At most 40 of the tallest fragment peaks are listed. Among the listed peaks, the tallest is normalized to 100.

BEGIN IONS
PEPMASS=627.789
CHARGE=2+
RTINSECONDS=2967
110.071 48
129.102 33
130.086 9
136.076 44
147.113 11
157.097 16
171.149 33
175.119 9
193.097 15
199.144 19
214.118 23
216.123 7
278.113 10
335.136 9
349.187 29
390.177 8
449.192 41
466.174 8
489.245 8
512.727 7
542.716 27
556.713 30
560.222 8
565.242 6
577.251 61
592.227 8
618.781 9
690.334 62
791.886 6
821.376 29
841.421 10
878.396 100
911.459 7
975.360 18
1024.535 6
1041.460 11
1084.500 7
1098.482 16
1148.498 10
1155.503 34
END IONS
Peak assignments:
ion	m/z
y1 +R	175.119
y4 +GGC(cam)	449.192
y5 +Q	577.251
y6 +I	690.334
y7 +M	821.376
y8 +G	878.396
y9 +Y	1041.460
y10 +G	1098.482
y11 +G	1155.503
b2 +VG	157.097
b3 +G	214.118
b6 +YGM	565.242
y5-NH3	560.222
a2	129.102
precursor-H2O^2	618.781
internal-GGY	278.113
internal-GGYG	335.136
imm Y	136.076
Peptide: VGGYGMIQGGC(cam)R - 0.99
Modified residues: carbamidomethylation on C11
Elemental formula: C51H83N17O16S2
Bonds covered: 9 of 11
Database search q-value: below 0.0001
Observed mass: 1253.563 Da

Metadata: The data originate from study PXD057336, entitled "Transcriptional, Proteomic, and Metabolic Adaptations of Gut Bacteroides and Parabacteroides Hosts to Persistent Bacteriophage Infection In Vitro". The proteins had been digested by trypsin. Instrument used: Orbitrap Exploris 480. Fragmentation used: HCD.